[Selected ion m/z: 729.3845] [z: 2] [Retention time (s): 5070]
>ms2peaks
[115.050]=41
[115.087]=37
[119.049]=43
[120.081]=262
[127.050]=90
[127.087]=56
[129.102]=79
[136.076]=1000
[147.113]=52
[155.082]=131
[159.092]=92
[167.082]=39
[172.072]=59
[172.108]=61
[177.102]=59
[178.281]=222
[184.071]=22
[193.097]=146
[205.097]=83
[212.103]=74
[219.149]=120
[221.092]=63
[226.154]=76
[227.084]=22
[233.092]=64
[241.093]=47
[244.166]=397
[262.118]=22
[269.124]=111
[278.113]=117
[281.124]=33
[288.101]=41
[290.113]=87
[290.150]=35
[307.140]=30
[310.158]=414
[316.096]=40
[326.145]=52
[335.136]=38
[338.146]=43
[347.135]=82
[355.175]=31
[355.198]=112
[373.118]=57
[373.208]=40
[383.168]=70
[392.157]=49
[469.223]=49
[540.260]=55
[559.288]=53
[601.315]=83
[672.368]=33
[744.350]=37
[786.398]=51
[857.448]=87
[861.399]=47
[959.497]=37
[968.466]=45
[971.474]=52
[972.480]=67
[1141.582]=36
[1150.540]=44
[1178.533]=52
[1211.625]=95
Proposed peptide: FVK(bio)NALWEPK
Reliability: strong, 90%
PTMs: biotinylation on K3
Formula: C70H104N16O16S
Monoisotopic mass: 1456.7537 Da
Intensity explained: 29%
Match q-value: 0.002
Organism: Mus musculus
Neutral mass: 1456.754 Da
Residues the ladder does not order: F1-V2, N4-A5
Identified fragments: [(147.11, "y1 +K"), (244.17, "y2 +P"), (373.21, "y3 +E"), (559.29, "y4 +W"), (672.37, "y5 +L"), (857.45, "y7 +NA"), (1211.63, "y8 +K(bio)"), (601.32, "b3 +FVK(bio)"), (786.40, "b5 +NA"), (129.10, "y1-18"), (226.15, "y2-18"), (355.20, "y3-18"), (219.15, "a2"), (540.26, "internal K(bio)NA"), (120.08, "immonium F"), (159.09, "immonium W")]

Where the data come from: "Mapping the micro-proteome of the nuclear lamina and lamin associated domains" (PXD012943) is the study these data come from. Sample organism: Mus musculus. Proximity labelling (BioID with BioSITe peptide enrichment) in mouse fibroblasts maps proteins at the nuclear lamina and lamin-associated domains (LADs). Cells expressing BirA-m6A-tracer with DD-Dam-LMNB1 were grown with or without shield-1 ligand, and compared with LAP2β-BioID and BirA-m6A-tracer-only controls. Digested with trypsin. How were the spectra acquired? On LTQ Orbitrap, using HCD.